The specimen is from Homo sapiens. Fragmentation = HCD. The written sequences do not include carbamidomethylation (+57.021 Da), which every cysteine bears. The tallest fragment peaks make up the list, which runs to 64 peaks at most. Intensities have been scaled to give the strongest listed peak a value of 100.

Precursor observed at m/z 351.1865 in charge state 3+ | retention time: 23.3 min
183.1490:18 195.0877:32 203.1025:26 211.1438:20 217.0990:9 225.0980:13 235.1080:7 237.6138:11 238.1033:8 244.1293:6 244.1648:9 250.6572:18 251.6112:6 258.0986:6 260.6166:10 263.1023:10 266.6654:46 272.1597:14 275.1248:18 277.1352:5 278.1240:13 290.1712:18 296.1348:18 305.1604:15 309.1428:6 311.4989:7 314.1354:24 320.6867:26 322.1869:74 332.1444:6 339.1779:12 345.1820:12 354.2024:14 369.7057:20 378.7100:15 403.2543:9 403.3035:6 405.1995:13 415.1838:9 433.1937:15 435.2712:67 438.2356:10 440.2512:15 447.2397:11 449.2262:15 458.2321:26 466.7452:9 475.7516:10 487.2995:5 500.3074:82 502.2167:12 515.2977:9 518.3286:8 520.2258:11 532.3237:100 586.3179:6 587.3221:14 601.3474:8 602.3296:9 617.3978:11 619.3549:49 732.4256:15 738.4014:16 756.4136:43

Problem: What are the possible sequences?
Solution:
  TGHHSPLFR | 99%

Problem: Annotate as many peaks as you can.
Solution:
  322.1869 y2
  435.2712 y3
  532.3237 y4
  266.6654 y4^2
  619.3549 y5
  756.4136 y6
  378.7100 y6^2
  447.2397 y7^2
  475.7516 y8^2
  296.1348 b3
  433.1937 b4
  217.0990 b4^2
  520.2258 b5
  260.6166 b5^2
  309.1428 b6^2
  305.1604 y2-NH3
  515.2977 y4-NH3
  601.3474 y5-H2O
  602.3296 y5-NH3
  738.4014 y6-H2O
  369.7057 y6-H2O^2
  438.2356 y7-H2O^2
  466.7452 y8-H2O^2
  278.1240 b3-H2O
  415.1838 b4-H2O
  502.2167 b5-H2O
  251.6112 b5-H2O^2
  405.1995 a4
  345.1820 parent-H2O^3
  183.1490 internal PL-CO
  195.0877 internal GH
  211.1438 internal PL
  225.0980 internal HS
  275.1248 internal HH
  332.1444 internal GHH

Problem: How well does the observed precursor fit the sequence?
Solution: The m/z calculates to 351.1859, so the error is +1.7 ppm.